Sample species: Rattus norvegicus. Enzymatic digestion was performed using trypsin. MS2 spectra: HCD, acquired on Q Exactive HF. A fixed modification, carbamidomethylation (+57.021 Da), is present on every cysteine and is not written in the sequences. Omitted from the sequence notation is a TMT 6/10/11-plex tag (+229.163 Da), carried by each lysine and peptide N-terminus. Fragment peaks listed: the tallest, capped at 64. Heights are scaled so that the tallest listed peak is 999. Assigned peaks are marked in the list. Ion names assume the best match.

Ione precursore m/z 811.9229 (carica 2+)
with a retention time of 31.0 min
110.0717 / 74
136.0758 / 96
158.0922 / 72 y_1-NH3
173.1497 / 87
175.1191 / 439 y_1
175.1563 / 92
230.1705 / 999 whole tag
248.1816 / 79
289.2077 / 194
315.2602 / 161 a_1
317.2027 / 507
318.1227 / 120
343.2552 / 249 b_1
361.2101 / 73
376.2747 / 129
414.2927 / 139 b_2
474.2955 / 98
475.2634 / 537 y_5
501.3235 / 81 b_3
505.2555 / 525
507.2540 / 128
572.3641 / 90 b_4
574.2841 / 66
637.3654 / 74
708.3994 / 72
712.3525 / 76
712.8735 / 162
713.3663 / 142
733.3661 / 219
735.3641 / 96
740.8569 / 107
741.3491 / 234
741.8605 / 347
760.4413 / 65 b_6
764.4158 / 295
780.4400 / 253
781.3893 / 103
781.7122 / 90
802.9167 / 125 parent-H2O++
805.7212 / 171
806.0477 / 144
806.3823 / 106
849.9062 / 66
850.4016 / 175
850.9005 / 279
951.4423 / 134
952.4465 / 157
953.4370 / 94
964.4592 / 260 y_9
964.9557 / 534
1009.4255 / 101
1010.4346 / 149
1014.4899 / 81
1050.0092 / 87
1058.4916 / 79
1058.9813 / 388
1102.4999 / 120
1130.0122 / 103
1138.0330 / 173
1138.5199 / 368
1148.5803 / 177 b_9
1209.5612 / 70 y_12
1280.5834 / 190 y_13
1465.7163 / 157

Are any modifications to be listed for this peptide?
No reportable modification.

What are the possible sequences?
IASASTWSDGGSVR (0.99)